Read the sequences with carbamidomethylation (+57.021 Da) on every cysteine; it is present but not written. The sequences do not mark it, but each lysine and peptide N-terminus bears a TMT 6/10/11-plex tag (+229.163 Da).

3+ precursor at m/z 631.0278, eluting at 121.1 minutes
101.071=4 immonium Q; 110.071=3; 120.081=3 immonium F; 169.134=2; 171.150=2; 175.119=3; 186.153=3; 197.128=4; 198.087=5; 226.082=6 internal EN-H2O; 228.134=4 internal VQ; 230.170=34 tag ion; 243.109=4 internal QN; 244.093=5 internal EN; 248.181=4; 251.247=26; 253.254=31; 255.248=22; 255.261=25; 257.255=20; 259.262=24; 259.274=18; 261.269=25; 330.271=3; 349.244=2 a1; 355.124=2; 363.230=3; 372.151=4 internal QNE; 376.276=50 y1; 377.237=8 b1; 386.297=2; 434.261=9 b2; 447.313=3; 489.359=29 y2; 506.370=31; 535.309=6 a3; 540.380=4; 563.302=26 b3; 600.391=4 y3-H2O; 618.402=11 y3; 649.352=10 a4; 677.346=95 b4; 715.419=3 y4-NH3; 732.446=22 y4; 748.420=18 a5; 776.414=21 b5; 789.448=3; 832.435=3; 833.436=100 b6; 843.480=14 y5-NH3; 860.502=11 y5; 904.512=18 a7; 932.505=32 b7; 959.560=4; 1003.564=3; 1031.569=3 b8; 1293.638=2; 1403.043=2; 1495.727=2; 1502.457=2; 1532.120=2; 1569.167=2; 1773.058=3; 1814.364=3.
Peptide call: FGENVGVVQNEIK, 0.99
Modified residues: only the fixed ones | Molecular formula: C79[13C]8H141N19[15N]2O25 | Monoisotopic mass: 1890.0617 Da | Precursor error: -0.0 ppm | Matched intensity: 65% | Bonds covered: 12 of 12 | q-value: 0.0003 | Protein's organism: Mytilus galloprovincialis | Precursor neutral mass: 1890.062 Da

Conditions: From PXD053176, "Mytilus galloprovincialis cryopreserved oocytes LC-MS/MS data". The sample is from Mytilus galloprovincialis. Conditions of this sample: material: oocytes; multiplexed conditions: seawater control, DMSO 1.5 M, ethylene glycol 1.5 M, each cryoprotectant with flash freezing or monitored slow freezing; fraction: 4. Digest: trypsin. Instrument | LTQ Orbitrap Elite.